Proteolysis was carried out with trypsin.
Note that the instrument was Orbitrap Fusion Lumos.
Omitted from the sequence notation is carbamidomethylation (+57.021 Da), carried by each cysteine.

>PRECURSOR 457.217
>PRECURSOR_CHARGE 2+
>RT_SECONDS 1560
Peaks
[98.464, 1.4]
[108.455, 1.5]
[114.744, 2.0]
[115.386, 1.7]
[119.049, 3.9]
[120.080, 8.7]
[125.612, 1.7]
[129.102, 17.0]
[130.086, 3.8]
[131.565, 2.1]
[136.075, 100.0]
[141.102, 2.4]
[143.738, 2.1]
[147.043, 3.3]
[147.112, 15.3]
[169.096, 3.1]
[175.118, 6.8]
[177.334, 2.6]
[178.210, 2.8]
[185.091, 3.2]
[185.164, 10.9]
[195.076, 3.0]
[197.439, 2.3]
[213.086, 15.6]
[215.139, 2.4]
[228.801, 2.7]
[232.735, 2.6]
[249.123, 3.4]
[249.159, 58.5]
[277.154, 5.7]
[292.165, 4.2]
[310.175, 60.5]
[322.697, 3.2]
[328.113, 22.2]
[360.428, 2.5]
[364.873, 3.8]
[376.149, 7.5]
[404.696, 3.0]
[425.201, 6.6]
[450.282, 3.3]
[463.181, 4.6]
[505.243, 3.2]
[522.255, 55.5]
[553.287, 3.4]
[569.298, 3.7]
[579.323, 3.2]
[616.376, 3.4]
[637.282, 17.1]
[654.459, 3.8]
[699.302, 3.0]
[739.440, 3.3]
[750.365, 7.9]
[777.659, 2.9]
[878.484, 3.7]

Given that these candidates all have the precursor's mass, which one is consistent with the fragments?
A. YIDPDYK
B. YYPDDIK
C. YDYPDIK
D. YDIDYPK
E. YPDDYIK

Result: A, YIDPDYK. Number of matched b and y ions: 7 for A, 2 for B, 2 for C, 3 for D and 3 for E.

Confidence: 99%
Ion assignments:
147.112: y1
310.175: y2
425.201: y3
522.255: y4
637.282: y5
750.365: y6
277.154: b2
129.102: y1-H2O
130.086: y1-NH3
292.165: y2-H2O
249.159: a2
185.091: int(DP-CO)
213.086: int(DP)
328.113: int(DPD)
376.149: int(PDY)
136.075: immonium Y